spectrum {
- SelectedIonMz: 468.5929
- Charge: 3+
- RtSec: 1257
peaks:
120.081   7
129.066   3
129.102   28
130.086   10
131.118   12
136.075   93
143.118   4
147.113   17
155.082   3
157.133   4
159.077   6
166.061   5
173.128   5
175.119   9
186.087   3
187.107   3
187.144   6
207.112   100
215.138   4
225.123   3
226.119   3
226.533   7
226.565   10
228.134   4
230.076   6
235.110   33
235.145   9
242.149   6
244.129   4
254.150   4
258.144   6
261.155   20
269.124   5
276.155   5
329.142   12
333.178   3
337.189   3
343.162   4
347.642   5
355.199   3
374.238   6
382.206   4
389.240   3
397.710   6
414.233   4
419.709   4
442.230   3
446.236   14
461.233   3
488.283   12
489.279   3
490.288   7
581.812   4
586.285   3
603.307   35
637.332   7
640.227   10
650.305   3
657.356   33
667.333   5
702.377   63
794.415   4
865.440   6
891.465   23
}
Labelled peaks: 129.10 -> y_1-H2O; 130.09 -> y_1-NH3; 147.11 -> y_1; 225.12 -> b_2-NH3; 242.15 -> b_2; 258.14 -> y_2-H2O; 276.16 -> y_2; 333.18 -> y_3; 382.21 -> b_4-H2O; 397.71 -> y_7 2+; 446.24 -> y_8 2+; 461.23 -> y_4; 581.81 -> y_11 2+; 637.33 -> y_12-NH3 2+; 657.36 -> y_6; 794.42 -> y_7; 891.47 -> y_8
Rank 1: IQGTIPHPVQGEK 99%
Molecular formula: C62H102N18O19; Calculated monoisotopic mass: 1402.7569 Da; Mass error: +0.0 ppm; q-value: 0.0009

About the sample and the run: Proteins run on SDS-PAGE (short or long migration), excised from a single band, with or without cysteine reduction/alkylation, trypsin digestion; Orbitrap Exploris 480 data-dependent acquisition. Sample conditions: material: tomb wall material. Digestion protease: trypsin. Instrument used: Orbitrap Exploris 480. Fragmentation used: HCD.